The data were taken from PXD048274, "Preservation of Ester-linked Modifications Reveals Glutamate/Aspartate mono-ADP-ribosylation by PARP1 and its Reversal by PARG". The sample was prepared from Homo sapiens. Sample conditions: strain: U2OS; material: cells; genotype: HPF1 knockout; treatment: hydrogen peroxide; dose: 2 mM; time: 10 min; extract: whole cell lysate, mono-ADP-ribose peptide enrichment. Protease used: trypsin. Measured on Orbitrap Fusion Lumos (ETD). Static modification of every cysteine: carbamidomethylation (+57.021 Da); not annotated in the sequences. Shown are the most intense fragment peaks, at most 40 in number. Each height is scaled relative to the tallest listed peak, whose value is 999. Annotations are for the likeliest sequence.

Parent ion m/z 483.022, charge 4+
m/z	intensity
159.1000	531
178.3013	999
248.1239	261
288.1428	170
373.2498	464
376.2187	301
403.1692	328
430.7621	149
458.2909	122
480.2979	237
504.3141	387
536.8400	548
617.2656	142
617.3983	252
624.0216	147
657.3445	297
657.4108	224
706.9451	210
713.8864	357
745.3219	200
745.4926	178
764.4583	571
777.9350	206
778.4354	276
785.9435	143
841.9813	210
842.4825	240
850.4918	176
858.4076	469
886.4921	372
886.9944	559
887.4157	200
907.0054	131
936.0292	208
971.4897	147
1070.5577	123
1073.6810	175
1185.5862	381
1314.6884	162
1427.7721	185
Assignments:
159.10,z1 +R
288.14,z2 +E
403.17,z3 +D
617.27,z5 +VD
745.32,z6 +Q
858.41,z7 +L
971.49,z8 +L
1070.56,z9 +V
1185.59,z10 +D
657.34,z11²⁺ +K
713.89,z12²⁺ +L
777.94,z13²⁺ +K
841.98,z14²⁺ +K
248.12,c2 +TE
376.22,c3 +K
504.31,c4 +K
617.40,c5 +L
745.49,c6 +K
373.25,c6²⁺
430.76,c7²⁺ +D
480.30,c8²⁺ +V
536.84,c9²⁺ +L
657.41,c11²⁺ +LQ
706.95,c12²⁺ +V
764.46,c13²⁺ +D
886.49,c15²⁺ +DE
1314.69,z11+H
1427.77,z12+H
778.44,z13²⁺+i
842.48,z14²⁺+i
886.99,c15²⁺+i
Suggested sequence: TEKKLKDVLLQVDDER, 99%
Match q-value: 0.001; Observed mass: 1928.059 Da; Order not shown by the fragments: T1-E2